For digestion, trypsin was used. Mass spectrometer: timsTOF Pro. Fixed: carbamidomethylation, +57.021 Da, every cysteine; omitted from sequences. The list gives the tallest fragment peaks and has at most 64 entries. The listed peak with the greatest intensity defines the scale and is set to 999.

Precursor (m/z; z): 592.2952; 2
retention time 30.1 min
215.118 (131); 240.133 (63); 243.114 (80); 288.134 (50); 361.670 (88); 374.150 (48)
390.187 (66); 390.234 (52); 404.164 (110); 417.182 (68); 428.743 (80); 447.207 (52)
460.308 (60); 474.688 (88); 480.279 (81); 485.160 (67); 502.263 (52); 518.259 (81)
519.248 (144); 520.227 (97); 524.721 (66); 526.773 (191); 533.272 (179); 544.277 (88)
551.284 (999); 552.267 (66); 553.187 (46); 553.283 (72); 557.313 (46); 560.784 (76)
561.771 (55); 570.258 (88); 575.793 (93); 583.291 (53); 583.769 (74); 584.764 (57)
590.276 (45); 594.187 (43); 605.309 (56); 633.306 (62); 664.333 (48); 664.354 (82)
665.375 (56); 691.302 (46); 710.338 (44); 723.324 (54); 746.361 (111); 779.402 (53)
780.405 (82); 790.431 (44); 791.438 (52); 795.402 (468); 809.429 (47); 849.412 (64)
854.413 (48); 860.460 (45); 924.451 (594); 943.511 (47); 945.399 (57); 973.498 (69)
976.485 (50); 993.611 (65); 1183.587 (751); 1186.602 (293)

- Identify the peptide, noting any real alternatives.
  {"MKEMIPSYGK": "99%"}

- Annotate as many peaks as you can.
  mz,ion
551.284,y5
1183.587,precursor
924.451,y8
795.402,y7
526.773,y9 2+
533.272,y5-H2O
519.248,b9 2+
520.227,b4
664.354,y6
518.259,y9-NH3 2+
243.114,b2-NH3
633.306,b5
583.291,precursor-H2O 2+

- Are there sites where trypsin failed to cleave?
  1, C-terminal to K2.